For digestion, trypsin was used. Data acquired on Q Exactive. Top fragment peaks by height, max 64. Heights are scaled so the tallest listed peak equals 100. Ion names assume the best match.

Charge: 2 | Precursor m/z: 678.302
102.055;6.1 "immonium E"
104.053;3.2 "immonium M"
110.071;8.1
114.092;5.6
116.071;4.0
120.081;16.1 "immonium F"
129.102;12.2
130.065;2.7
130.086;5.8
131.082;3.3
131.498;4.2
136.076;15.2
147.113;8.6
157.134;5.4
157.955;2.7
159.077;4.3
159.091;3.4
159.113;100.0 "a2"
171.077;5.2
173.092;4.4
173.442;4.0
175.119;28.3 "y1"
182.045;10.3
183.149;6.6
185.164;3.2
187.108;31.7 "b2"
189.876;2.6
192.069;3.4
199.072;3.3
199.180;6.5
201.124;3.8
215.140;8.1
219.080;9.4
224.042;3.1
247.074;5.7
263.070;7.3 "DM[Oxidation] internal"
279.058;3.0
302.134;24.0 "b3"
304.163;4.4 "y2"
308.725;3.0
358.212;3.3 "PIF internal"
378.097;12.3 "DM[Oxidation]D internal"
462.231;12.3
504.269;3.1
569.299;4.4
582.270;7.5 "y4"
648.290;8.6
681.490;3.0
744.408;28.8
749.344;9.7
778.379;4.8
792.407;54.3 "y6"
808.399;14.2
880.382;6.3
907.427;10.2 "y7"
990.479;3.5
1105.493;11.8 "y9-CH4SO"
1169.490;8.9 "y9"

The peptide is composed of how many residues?
11 residues long.

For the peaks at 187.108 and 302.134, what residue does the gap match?
Difference 115.026, in line with aspartate (D) (residue mass 115.027).

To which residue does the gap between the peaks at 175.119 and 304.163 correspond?
The residue matching the gap of 129.044 is glutamate (E), residue mass 129.043.

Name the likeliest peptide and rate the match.
SVDM[Oxidation]DPIFMER
Assignment confidence: near certain

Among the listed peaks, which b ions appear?
b2 and b3.

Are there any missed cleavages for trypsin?
There are none.

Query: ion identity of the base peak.
The ion observed at m/z 159.113 is a2. It represents the first 2 residues (SV), charge 1+, minus CO.

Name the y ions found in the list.
y1, y2, y4, y6, y7 and y9.